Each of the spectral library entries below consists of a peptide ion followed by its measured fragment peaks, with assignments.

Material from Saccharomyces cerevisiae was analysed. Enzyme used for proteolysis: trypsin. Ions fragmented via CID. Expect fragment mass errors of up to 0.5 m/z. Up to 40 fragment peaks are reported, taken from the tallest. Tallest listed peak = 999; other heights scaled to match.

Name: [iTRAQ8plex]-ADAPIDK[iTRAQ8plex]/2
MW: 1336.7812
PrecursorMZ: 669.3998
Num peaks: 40
230.1 52
305.2 24
348.0 27 a1
376.1 136 b1
450.2 60
451.2 692 y1
452.2 31 y1 iso1
490.2 49
491.1 837 b2
491.8 27
492.5 54
561.4 30
562.2 422 b3
563.2 32 b3 iso1
566.3 132 y2
660.3 68 precursor-H2O^2
772.4 74 b5
775.2 31
776.4 542 y4
777.9 21
840.2 42
846.3 44
847.5 999 y5
886.2 30
887.5 716 b6
962.4 194 y6
963.3 25 y6 iso1
1033.7 41
1105.7 45
1106.6 30
1108.6 125
1165.7 22
1176.7 198
1177.6 293
1178.7 105
1179.6 129
1180.6 172
1181.7 219
1182.7 283
1183.8 176
Confidence: high

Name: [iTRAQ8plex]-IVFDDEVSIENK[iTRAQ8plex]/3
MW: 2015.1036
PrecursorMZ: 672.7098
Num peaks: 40
388.3 102
404.1 56 y4^2
447.7 84 y5^2 or b5^2
451.3 177 y1
512.2 55 b6^2
548.2 66 y2-NH3
554.7 40
561.9 240 y7^2 or b7^2
564.2 40
565.3 378 y2
590.2 43
596.2 224 b8-H2O^2
605.4 157 b8^2
622.7 41
635.4 60
640.8 47
651.8 59
652.9 999 b9-H2O^2
655.9 52
660.6 50
662.0 101 b9^2
663.3 67
666.7 113 precursor-H2O^3
690.5 71
691.7 38
694.3 362 y3
695.6 42
725.7 39
726.5 290 b10^2
746.0 43
807.3 49
888.7 55
894.4 95 y5 or b5
928.4 44
929.8 69
930.9 42
1023.3 62 b6
1122.5 156 y7 or b7
1191.7 138
1209.5 68 b8
Confidence: high

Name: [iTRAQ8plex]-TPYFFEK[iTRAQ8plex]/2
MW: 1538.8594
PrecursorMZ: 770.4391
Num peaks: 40
305.1 34
362.2 73
378.1 37 a1
388.2 40
405.2 35
406.2 341 b1
451.2 163 y1
452.2 37 y1 iso1
466.2 33
580.2 75 y2
614.2 97
655.9 32
666.2 83 b3
727.3 131 y3
729.4 49
742.8 33
745.7 57
748.2 73
761.3 96 precursor-H2O^2
761.9 41
813.3 68 b4
874.3 95 y4
926.3 83
960.5 69 b5
1089.4 138 b6
1133.5 65
1134.6 999 y6
1135.5 80 y6 iso1
1136.5 40
1235.7 44
1307.7 35
1310.7 67
1377.7 46
1378.7 115
1379.7 263
1380.6 101
1382.4 307
1383.7 170
1384.8 222
1385.8 144
Confidence: fairly high

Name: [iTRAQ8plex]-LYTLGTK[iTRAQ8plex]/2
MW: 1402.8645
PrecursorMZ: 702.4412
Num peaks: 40
305.2 108
390.2 165 a1
418.2 735 b1
451.2 374 y1
485.4 185
511.9 99
527.9 99
541.7 131
552.2 232 y2
580.3 101
581.3 474 b2
609.3 847 y3
610.3 85 y3 iso1
671.3 84
680.4 203
682.3 383 b3
693.3 294 precursor-H2O^2
722.4 452 y4
777.4 194 b4-H2O
795.4 535 b4
823.4 463 y5
824.0 88
852.5 275 b5
953.7 194
972.3 161
986.5 999 y6
987.4 114 y6 iso1
1022.5 115
1023.4 97
1099.6 136
1171.7 115
1174.7 265
1242.7 433
1243.7 831
1244.7 399
1245.6 281
1246.7 512
1247.7 530
1248.7 685
1249.7 540
Confidence: high

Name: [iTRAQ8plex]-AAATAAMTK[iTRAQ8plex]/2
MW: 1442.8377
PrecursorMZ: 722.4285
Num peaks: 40
305.1 80
376.2 443 b1
447.2 513 b2
451.3 541 y1
490.2 67
518.2 617 b3
552.4 766 y2
570.3 66
575.3 66
619.3 449 b4
672.4 230 b5-H2O
683.3 619 y3
690.4 584 b5
700.4 187
704.4 131
713.3 237 precursor-H2O^2
753.4 63
754.4 630 y4
761.3 725 b6
825.4 467 y5
892.4 509 b7
926.6 731 y6
975.5 65 b8-H2O
993.5 436 b8
994.7 68 b8 iso1
997.5 606 y7
1011.6 69
1068.5 623 y8
1069.5 68 y8 iso1
1139.6 202
1211.7 113
1214.8 242
1282.7 485
1283.7 999
1284.7 374
1285.6 391
1286.7 648
1287.7 672
1288.7 868
1289.7 599
Confidence: high